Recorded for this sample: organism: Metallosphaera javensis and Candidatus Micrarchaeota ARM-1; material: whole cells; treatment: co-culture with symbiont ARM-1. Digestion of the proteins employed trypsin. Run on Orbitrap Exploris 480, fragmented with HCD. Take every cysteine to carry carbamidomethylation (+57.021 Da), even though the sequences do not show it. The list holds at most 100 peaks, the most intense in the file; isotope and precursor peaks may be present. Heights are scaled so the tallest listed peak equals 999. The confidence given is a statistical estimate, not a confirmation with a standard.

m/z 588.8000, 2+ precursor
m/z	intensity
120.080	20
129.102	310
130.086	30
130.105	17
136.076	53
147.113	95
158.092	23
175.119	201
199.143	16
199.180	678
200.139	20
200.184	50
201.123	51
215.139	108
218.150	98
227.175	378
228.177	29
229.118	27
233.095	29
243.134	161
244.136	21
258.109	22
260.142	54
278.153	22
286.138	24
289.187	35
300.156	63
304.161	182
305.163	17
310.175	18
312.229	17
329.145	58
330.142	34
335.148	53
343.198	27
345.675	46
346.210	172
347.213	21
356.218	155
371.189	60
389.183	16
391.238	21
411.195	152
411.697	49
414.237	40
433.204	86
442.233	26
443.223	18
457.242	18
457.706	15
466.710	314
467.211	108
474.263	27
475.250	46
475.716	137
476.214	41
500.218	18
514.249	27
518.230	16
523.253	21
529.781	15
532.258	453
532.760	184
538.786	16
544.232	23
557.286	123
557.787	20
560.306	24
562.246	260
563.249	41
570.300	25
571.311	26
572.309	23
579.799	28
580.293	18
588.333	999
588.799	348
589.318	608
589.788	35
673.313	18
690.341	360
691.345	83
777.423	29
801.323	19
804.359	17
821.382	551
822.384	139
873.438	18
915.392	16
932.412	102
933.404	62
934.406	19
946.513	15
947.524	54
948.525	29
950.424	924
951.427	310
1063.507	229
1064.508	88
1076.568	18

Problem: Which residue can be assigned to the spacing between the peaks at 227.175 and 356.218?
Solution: The residue matching the gap of 129.043 is glutamate (E), residue mass 129.043.

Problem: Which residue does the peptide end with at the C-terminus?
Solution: Arginine, R.

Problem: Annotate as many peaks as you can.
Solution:
175.119 → y1
304.161 → y2
433.204 → y3
562.246 → y4
690.341 → y5
345.675 → y5++
821.382 → y6
411.195 → y6++
950.424 → y7
475.716 → y7++
1063.507 → y8
532.258 → y8++
227.175 → b2
356.218 → b3
873.438 → b7
158.092 → y1-NH3
544.232 → y4-H2O
673.313 → y5-NH3
804.359 → y6-NH3
932.412 → y7-H2O
933.404 → y7-NH3
466.710 → y7-H2O++
523.253 → y8-H2O++
199.180 → a2
579.799 → parent-H2O++
588.799 → parent++
215.139 → LE-CO internal
243.134 → LE internal
260.142 → MK internal
389.183 → EMK internal
518.230 → EMKE internal
200.184 → a2 13C
228.177 → b2 13C
244.136 → LE internal 13C
305.163 → y2 13C
411.697 → y6++ 13C
467.211 → y7-H2O++ 13C
476.214 → y7++ 13C
532.760 → y8++ 13C
563.249 → y4 13C
691.345 → y5 13C
822.384 → y6 13C
934.406 → y7-NH3 13C
951.427 → y7 13C
1064.508 → y8 13C

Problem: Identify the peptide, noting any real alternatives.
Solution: ILEMKEEER
Confidence: confident

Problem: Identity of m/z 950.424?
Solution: m/z 950.424 corresponds to y7, i.e. the last 7 residues (EMKEEER), charge 1+.

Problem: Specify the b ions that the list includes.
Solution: b2, b3 and b7.